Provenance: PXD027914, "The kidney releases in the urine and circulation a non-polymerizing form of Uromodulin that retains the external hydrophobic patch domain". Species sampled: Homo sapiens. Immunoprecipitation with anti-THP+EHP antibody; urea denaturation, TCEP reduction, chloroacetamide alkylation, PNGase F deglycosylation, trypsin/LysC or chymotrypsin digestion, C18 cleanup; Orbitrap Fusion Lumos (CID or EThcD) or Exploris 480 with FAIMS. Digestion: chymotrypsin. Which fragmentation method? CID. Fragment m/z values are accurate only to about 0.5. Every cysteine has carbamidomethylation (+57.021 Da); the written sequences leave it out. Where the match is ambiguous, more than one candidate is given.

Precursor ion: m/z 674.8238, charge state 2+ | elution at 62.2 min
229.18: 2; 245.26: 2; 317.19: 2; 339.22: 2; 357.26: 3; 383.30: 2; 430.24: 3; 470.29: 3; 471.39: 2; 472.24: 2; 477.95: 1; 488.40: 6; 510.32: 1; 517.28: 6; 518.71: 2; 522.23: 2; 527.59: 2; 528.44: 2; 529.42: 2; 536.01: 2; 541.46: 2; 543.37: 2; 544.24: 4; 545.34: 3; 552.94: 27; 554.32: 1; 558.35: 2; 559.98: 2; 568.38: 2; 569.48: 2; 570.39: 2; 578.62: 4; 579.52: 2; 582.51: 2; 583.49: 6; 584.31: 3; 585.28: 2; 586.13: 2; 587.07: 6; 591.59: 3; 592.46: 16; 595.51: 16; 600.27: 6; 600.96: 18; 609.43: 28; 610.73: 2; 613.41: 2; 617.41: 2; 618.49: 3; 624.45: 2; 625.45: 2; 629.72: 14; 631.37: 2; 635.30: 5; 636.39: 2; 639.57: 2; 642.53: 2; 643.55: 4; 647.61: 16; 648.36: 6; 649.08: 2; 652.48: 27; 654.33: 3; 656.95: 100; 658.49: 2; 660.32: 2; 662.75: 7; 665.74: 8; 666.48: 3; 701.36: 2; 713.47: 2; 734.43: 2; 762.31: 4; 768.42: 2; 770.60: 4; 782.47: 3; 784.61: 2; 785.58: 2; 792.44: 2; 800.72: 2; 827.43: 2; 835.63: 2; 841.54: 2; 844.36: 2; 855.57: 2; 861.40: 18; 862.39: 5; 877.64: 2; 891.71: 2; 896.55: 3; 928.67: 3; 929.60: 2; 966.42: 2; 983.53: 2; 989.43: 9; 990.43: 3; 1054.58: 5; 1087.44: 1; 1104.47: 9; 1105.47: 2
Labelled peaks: {"y11++ or b11++": 609.43, "b10++": 552.94, "b8+": 861.40, "b9+": 989.43, "b10+": 1104.47, "p-H2O++": 665.74, "b6+": 648.36, "y4+": 488.40, "b8+ isotope": 862.39, "b7+": 762.31, "b9+ isotope": 990.43, "y4-H2O+": 470.29, "b10+ isotope": 1105.47, "y5-NH3+": 570.39, "y6+": 701.36}
Peptide call: MGDKSENVQDLL (0.99)
Precursor error: -0.7 ppm
Intensity explained: 25%
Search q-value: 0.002
Precursor neutral mass: 1347.633 Da